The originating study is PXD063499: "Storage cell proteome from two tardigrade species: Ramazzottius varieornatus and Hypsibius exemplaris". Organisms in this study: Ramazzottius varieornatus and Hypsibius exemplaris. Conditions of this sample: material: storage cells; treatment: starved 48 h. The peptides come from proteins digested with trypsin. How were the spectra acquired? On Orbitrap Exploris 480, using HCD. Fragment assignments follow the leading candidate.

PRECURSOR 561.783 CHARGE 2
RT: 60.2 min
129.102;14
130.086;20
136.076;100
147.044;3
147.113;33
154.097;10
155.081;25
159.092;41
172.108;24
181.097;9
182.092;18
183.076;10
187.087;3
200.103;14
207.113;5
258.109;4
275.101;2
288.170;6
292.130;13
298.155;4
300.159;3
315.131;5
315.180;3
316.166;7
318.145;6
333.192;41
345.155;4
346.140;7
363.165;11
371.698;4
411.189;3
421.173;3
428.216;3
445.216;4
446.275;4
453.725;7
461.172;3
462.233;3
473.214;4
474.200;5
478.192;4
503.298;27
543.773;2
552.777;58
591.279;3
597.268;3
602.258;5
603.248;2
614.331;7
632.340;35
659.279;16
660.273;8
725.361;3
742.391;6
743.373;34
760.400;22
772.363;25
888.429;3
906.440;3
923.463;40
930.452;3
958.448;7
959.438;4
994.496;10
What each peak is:
129.102 → y1-H2O
130.086 → y1-NH3
136.076 → immonium Y
147.113 → y1
159.092 → immonium W
172.108 → a2
182.092 → b2-H2O
183.076 → b2-NH3
200.103 → b2
258.109 → int QE
292.130 → int YQ
315.131 → int QEG
315.180 → y2-H2O
316.166 → y2-NH3
333.192 → y2
345.155 → b3-H2O
346.140 → b3-NH3
363.165 → b3
371.698 → y6-H2O 2+
421.173 → int YQE
428.216 → int QEGL
446.275 → y3
453.725 → y7-NH3 2+
462.233 → y7 2+
473.214 → b4-H2O
474.200 → b4-NH3
478.192 → int YQEG
503.298 → y4
552.777 → precursor-H2O 2+
602.258 → b5-H2O
603.248 → b5-NH3
614.331 → y5-H2O
632.340 → y5
659.279 → b6-H2O
742.391 → y6-H2O
743.373 → y6-NH3
760.400 → y6
772.363 → b7-H2O
906.440 → y7-NH3
923.463 → y7
958.448 → b8-H2O
994.496 → y8
Possible peptides:
  QAYQEGLWK (confidence 99%)
Molecular formula: C52H75N13O15; Calculated monoisotopic mass: 1121.5506 Da; Explained intensity: 86%; Bonds covered: 8 of 8; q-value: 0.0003; Measured neutral mass: 1121.551 Da